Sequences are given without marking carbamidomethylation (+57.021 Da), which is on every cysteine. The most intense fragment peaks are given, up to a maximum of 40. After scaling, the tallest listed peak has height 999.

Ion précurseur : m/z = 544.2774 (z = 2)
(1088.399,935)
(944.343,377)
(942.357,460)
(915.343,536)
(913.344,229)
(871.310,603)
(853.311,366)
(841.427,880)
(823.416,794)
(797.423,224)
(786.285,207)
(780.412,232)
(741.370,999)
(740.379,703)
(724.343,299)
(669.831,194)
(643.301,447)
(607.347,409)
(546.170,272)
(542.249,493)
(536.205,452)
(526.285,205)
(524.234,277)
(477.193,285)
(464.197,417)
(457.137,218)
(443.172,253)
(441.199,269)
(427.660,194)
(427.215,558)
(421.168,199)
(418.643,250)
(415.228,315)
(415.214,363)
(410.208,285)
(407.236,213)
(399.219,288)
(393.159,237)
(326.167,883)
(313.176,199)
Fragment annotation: 415.21 [b4] | 607.35 [b6-H2O] | 740.38 [b7] | 823.42 [b8-H2O] | 841.43 [b8]
Putative peptide: VVTDPIDTVE
Conf.: more likely than not, 65%
Precursor neutral mass: 1086.540 Da

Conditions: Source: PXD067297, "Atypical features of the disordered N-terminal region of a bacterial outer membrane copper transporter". The specimen is from Caulobacter vibrioides NA1000. Experimental condition: strain: NA1000; medium: PYE. The protease used was trypsin. Note that the instrument was timsTOF Pro.